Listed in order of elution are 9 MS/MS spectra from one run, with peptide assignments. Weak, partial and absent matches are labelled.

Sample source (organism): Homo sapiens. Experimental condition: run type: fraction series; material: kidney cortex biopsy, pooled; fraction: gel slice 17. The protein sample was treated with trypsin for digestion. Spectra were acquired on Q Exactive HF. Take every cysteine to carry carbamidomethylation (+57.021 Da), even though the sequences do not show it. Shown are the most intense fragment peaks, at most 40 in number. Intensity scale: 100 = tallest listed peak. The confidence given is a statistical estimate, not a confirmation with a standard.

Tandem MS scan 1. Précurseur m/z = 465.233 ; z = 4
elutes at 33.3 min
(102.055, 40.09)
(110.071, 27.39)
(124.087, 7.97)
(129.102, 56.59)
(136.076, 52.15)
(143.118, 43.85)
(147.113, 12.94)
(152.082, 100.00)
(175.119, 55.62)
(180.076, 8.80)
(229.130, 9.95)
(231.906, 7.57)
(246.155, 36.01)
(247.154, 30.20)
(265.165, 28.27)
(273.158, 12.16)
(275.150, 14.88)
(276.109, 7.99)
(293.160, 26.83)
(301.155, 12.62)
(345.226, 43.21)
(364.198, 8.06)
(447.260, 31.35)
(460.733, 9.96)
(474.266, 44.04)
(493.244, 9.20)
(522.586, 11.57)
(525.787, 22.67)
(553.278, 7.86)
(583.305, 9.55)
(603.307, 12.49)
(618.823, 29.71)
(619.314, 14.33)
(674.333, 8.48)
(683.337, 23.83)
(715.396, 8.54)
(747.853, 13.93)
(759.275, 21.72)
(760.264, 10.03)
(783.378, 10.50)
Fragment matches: y1+ +R at 175.119; y2+ +A at 246.155; y3+ +V at 345.226; y4+ +E at 474.266; y5+ +E at 603.307; y8++ +RKY at 525.787; y9++ +D at 583.305; y10++ +A at 618.823; y11++ +E at 683.337; y12++ +E at 747.853; y13++ +A at 783.378; y13+++ at 522.586; b1+ +(ac)-H at 180.076; b2+ +I at 293.160; b3+ +A at 364.198; b4+ +E at 493.244; y2-NH3+ at 229.130; y11-H2O++ at 674.333; b2-H2O+ at 275.150; a1+ at 152.082; a2+ at 265.165; precursor-H2O++++ at 460.733; imm E at 102.055; imm H at 110.071; imm Y at 136.076
Best hit: (ac)-HIAEEADRKYEEVAR, probability 85%
Calculated mass: 1856.9017 Da
Bond coverage: 12 of 14

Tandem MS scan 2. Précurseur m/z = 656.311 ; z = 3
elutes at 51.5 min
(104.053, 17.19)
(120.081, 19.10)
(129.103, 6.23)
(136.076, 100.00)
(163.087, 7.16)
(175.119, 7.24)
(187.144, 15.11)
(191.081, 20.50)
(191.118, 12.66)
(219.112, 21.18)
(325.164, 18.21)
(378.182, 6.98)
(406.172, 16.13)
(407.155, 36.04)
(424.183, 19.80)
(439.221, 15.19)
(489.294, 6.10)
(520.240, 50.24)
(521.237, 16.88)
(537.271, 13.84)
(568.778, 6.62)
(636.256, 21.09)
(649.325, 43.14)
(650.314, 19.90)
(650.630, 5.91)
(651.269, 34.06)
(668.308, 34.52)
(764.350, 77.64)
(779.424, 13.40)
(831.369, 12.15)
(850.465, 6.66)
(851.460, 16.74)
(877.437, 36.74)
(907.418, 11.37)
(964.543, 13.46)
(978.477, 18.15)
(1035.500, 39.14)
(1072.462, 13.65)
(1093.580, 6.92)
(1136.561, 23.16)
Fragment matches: y3+ +WRK at 489.294; y4+ +C at 649.325; y4++ at 325.164; y5+ +D at 764.350; y6+ +L at 877.437; y6++ at 439.221; y7+ +T at 978.477; y8+ +G at 1035.500; y9+ +T at 1136.561; y9++ at 568.778; y10++ +Y at 650.314; b4+ at 424.183; b5+ +I at 537.271; b6+ +M at 668.308; b7+ +Y at 831.369; y1-H2O+ at 129.103; b4-H2O+ at 406.172; b4-NH3+ at 407.155; b5-NH3+ at 520.240; b6-NH3+ at 651.269; b10-H2O+ at 1072.462; precursor-NH3+++ at 650.630; imm M at 104.053; imm Y at 136.076
Best hit: KGTDIMYTGTLDCWRK and a sodium ion in place of a proton (+21.982 Da), position not fixed by the fragments, probability 90%
Taxon: Homo sapiens

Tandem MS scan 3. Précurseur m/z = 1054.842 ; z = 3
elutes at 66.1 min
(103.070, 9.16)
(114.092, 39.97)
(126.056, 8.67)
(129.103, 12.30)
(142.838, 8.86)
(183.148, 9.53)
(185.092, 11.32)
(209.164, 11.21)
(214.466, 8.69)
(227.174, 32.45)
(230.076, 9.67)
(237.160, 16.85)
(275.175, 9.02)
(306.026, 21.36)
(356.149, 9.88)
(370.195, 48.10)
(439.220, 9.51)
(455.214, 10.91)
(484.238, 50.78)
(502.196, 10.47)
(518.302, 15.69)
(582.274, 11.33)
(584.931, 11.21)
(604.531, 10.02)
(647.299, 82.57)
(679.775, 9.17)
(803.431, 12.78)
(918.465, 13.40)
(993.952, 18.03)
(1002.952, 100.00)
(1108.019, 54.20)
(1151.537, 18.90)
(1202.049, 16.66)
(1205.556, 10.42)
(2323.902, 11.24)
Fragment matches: y4+ at 518.302; y7+ +EGV at 803.431; y8+ +D at 918.465; y11+ +SAE at 1205.556; y18++ at 1002.952; y20++ +PL at 1108.019; y21++ +S at 1151.537; y22++ +T at 1202.049; b3+ +(ac)-VLD at 370.195; b4+ +N at 484.238; b5+ +Y at 647.299; y1-H2O+ at 129.103; y18-H2O++ at 993.952; b2-H2O+ at 237.160; a1+ at 114.092; a2+ at 227.174; int(SP) at 185.092; int(DN) at 230.076; int(PEEV) at 455.214
Best hit: (ac)-VLDNYLTSPLPEEVDETSAEDEGVSQRK, probability 40%

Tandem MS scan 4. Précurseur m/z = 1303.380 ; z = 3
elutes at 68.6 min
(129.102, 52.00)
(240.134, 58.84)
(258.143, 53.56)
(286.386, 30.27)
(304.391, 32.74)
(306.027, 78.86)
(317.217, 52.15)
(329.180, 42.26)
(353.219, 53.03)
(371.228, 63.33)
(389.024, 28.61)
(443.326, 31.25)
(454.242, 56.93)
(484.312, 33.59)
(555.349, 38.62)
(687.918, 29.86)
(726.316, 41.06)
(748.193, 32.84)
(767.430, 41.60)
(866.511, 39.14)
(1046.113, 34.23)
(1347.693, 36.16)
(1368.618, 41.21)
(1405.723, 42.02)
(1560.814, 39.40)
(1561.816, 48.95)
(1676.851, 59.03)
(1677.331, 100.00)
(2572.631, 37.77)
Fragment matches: y3+ +LGK at 317.217; y13+ at 1347.693; y16+ +GVG at 1560.814; b2+ +EK at 258.143; b3+ +L at 371.228; b4+ +I at 484.312; b5+ +A at 555.349; y1-H2O+ at 129.102; b2-H2O+ at 240.134; b3-H2O+ at 353.219; int(PNNK) at 454.242; y16+ isotope at 1561.816
Best hit: EKLIAPVAEEEATVPNNKITVVGVGQVGMACAISILGK via the M+2 peak, probability 30% or EKLIAPVAEEEATVPNNKITVVGVGQ(deam)VGMACAISILGK via the M+1 peak, probability 10% or EKLIAPVAEEEATVPN(deam)NKITVVGVGQVGMACAISILGK via the M+1 peak, probability 10% or EKLIAPVAEEEATVPNN(deam)KITVVGVGQVGMACAISILGK via the M+1 peak, probability 10%

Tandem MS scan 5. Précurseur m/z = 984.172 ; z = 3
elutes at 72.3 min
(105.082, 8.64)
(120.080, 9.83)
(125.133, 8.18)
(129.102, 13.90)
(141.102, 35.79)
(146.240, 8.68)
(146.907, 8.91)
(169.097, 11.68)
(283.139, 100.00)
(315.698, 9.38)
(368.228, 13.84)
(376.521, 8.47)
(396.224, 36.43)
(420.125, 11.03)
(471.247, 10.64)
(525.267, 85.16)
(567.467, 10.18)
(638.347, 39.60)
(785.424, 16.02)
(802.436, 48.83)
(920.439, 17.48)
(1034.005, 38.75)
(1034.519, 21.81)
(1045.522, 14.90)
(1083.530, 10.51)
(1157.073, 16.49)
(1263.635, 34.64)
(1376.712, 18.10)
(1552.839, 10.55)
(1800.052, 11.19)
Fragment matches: y8+ at 802.436; y10+ +NE at 1045.522; y12+ +AF at 1263.635; y13+ +I at 1376.712; y18++ at 920.439; y21++ +GGI at 1034.005; y22++ +V at 1083.530; y23++ +F at 1157.073; b2+ +(+26)-AA at 169.097; b4+ +GG at 283.139; b5+ +I at 396.224; b6+ +E at 525.267; b7+ +L at 638.347; b8+ +F at 785.424; a2+ at 141.102; a5+ at 368.228; imm F at 120.080
Best hit: (+26)-AAGGIELFVGGIGPDGHIAFNEPGSSLVSR, probability 40%

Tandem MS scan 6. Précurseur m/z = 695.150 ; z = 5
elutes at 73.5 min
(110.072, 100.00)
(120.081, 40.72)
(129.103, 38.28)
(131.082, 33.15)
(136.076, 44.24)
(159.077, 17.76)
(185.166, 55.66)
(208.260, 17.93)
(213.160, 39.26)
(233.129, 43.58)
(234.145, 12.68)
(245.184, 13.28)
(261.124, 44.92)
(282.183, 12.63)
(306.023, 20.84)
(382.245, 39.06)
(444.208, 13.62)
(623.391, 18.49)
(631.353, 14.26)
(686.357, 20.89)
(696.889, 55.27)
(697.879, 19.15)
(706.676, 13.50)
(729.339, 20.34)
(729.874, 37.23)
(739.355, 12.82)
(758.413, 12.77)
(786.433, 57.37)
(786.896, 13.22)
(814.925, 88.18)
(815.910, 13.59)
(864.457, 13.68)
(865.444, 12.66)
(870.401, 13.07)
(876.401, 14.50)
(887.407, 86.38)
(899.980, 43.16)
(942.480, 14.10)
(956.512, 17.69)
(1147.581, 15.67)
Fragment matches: y2+ +LL at 245.184; y3+ +H at 382.245; y5+ +LQ at 623.391; y12++ at 696.889; b2+ +AS at 159.077; b8+ at 887.407; b8++ at 444.208; b8-NH3+ at 870.401; a2+ at 131.082; imm H at 110.072; imm F at 120.081; imm Y at 136.076
Best hit: ASDEEKINPPPYLTCESFPHAVDHILQHLL via the M+1 peak, probability 60%

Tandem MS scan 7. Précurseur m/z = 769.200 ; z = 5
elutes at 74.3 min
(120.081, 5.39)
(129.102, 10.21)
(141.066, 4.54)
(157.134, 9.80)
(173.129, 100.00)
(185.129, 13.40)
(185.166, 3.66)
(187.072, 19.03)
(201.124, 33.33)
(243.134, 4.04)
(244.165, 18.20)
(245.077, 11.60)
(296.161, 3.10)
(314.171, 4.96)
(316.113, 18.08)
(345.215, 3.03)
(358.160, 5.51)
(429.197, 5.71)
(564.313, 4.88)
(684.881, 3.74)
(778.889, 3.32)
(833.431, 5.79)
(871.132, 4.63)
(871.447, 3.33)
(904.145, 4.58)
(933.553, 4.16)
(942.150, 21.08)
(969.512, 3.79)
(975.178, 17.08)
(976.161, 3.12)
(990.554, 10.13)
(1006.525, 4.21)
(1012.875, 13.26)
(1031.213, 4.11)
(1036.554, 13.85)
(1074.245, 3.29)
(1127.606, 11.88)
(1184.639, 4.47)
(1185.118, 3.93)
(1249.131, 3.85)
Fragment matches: y2+ +PK at 244.165; y3+ +T at 345.215; y8+ at 933.553; y9+ +G at 990.554; y10+ +H at 1127.606; y10++ at 564.313; y12++ +LQ at 684.881; b2+ +(ac)-SL at 243.134; b3+ +A at 314.171; b4+ +D at 429.197; y1-H2O+ at 129.102; b3-H2O+ at 296.161; imm F at 120.081
Best hit: (ac)-SLADELALVDVLEDKLKGEM(ox)MDLQHGSLFLQTPK, probability 20% or (ac)-SLADELALVDVLEDKLKGEMM(ox)DLQHGSLFLQTPK, probability 15%

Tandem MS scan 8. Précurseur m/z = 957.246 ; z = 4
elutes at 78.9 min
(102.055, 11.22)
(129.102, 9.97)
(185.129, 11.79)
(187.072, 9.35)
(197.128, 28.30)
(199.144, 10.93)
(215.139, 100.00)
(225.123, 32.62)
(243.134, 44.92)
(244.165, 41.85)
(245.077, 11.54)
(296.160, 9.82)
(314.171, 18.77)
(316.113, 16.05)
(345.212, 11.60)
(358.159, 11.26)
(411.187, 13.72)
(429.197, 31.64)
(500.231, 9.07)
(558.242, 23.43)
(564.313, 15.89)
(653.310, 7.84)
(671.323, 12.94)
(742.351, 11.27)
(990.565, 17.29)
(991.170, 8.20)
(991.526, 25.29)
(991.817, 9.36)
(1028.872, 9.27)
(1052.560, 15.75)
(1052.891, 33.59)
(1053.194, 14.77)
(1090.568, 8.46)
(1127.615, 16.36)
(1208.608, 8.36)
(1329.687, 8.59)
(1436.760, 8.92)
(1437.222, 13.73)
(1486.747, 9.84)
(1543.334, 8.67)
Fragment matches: y2+ +PK at 244.165; y3+ +T at 345.212; y9+ at 990.565; y10+ +H at 1127.615; y10++ at 564.313; y21++ at 1208.608; y23++ +LE at 1329.687; y26+++ +VDV at 991.170; y27+++ +L at 1028.872; y28+++ +A at 1052.560; b2+ +(ac)-SL at 243.134; b3+ +A at 314.171; b4+ +D at 429.197; b5+ +E at 558.242; b6+ +L at 671.323; b7+ +A at 742.351; y1-H2O+ at 129.102; b2-H2O+ at 225.123; b3-H2O+ at 296.160; b4-H2O+ at 411.187; b6-H2O+ at 653.310; a1+ at 102.055; a2+ at 215.139; int(LA) at 185.129; int(AD) at 187.072; int(DE) at 245.077; int(ADE) at 316.113; int(DEL) at 358.159; y28+++ isotope at 1052.891
Best hit: (ac)-SLADELALVDVLEDKLKGEMMDLQHGSLFLQTPK, probability 40%

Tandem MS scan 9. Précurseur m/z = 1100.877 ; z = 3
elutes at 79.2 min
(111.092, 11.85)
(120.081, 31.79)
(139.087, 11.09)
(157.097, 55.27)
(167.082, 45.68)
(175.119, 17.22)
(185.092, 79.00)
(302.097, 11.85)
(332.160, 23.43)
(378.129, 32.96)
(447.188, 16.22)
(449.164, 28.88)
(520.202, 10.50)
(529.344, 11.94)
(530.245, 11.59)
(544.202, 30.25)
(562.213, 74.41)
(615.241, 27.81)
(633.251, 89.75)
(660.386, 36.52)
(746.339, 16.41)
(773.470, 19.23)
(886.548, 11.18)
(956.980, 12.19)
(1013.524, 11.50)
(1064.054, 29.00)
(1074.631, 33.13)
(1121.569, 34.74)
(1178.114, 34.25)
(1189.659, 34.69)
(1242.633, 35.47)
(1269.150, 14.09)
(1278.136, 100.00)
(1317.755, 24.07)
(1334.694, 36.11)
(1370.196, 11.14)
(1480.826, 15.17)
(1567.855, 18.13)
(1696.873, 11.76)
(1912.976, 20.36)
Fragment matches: y1+ +R at 175.119; y4+ +QLL at 529.344; y5+ +M at 660.386; y6+ +I at 773.470; y7+ +L at 886.548; y9+ +ST at 1074.631; y10+ +D at 1189.659; y11+ +K at 1317.755; y12+ +Y at 1480.826; y13+ +S at 1567.855; y14+ +E at 1696.873; y16+ +SE at 1912.976; y16++ at 956.980; y17++ +L at 1013.524; y18++ +T at 1064.054; y19++ +D at 1121.569; y20++ +L at 1178.114; y21++ +E at 1242.633; y22++ +A at 1278.136; y23++ +I at 1334.694; y24++ +A at 1370.196; b2+ +(ac)-AA at 185.092; b3+ +F at 332.160; b4+ +D at 447.188; b5+ +D at 562.213; b6+ +A at 633.251; b7+ +I at 746.339; y22-H2O++ at 1269.150; b2-H2O+ at 167.082; b5-H2O+ at 544.202; b6-H2O+ at 615.241; a2+ at 157.097; int(DDA) at 302.097; int(FDD) at 378.129; int(AFDD) at 449.164; imm F at 120.081
Best hit: (ac)-AAFDDAIAELDTLSEESYKDSTLIMQLLR, probability 85%
Calculated mass: 3299.6119 Da
Bond coverage: 23 of 28
Taxon: Homo sapiens